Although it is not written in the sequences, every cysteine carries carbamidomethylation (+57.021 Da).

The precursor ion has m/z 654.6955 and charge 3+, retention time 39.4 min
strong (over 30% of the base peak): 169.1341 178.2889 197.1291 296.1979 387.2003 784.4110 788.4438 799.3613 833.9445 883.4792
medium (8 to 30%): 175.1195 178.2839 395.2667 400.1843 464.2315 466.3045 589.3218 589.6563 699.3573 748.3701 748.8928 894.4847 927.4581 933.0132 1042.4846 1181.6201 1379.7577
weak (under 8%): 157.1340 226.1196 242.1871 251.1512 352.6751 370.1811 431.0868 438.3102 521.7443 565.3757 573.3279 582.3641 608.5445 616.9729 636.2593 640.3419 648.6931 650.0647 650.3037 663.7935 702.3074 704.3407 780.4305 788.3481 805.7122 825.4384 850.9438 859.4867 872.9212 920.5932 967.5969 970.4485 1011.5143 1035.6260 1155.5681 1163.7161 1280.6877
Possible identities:
* PVVVAVNKIDKPEADPDR 99%
Modified residues: none
Molecular formula: C86H144N24O28
Precursor mass error: +3.3 ppm
Intensity explained: 78%
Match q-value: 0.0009
Protein match: Translation initiation factor IF-2 (infB, P0A706)
Protein positions: 492-509
Taxon: Escherichia coli
Stretches of unproven order: N7-K8, E13-D15, P16-D17
Matched peaks: [(883.4792, "y16 2+"), (387.2003, "y3"), (833.9445, "y15 2+"), (784.4110, "y14 2+"), (197.1291, "b2"), (169.1341, "a2"), (788.4438, "b15 2+"), (296.1979, "b3"), (799.3613, "y7"), (589.6563, "y16 3+ isotope"), (400.1843, "y7 2+"), (748.8928, "y13 2+"), (589.3218, "y16 3+"), (933.0132, "y17 2+"), (699.3573, "y12 2+"), (927.4581, "y8"), (175.1195, "y1"), (464.2315, "y8 2+"), (1042.4846, "y9"), (466.3045, "b5"), (395.2667, "b4"), (894.4847, "b17 2+"), (1155.5681, "y10"), (582.3641, "b11 2+"), (242.1871, "int. KI"), (648.6931, "prec-H2O 3+"), (521.7443, "y9 2+"), (1035.6260, "b10"), (920.5932, "b9"), (825.4384, "y15-NH3 2+"), (1163.7161, "b11"), (702.3074, "y6"), (565.3757, "b6"), (438.3102, "a5")]

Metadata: Species sampled: Escherichia coli. Sample details: fraction: peptide SEC fraction 8. Proteolytic enzyme: trypsin. Acquisition details: instrument Orbitrap Fusion Lumos, fragmentation HCD.